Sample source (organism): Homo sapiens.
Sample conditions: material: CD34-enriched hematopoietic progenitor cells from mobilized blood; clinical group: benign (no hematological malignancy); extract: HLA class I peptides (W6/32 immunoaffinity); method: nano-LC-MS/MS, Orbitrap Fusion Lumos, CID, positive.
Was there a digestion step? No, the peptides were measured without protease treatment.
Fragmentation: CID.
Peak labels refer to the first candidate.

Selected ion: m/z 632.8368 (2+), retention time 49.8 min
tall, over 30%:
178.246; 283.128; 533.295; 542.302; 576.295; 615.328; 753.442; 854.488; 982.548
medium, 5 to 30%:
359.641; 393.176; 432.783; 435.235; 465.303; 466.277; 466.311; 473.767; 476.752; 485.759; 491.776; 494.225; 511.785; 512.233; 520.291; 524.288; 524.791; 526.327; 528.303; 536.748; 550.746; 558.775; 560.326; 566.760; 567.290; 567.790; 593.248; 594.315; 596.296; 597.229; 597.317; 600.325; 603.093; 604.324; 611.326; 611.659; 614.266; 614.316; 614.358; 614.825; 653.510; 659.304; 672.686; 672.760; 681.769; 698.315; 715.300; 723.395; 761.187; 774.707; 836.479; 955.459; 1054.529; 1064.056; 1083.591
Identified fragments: 283.128 = y2 +TY, 512.233 = y4 +TQ, 698.315 = y5 +W, 955.459 = y7 +RT, 1054.529 = y8 +V, 576.295 = y9++ +P, 466.311 = b4, 753.442 = b6 +TW, 854.488 = b7 +T, 982.548 = b8 +Q, 491.776 = b8++, 1083.591 = b9 +T, 542.302 = b9++, 393.176 = y3-H2O, 494.225 = y4-H2O, 567.290 = y9-H2O++, 567.790 = y9-NH3++, 836.479 = b7-H2O, 533.295 = b9-H2O++
Match: LPVRTWTQTY, 0.99
Modified residues: none; Formula: C59H89N15O16; Calculated mass: 1263.6612 Da; Mass error: -1.7 ppm; Matched intensity: 50%; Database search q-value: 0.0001; Precursor neutral mass: 1263.659 Da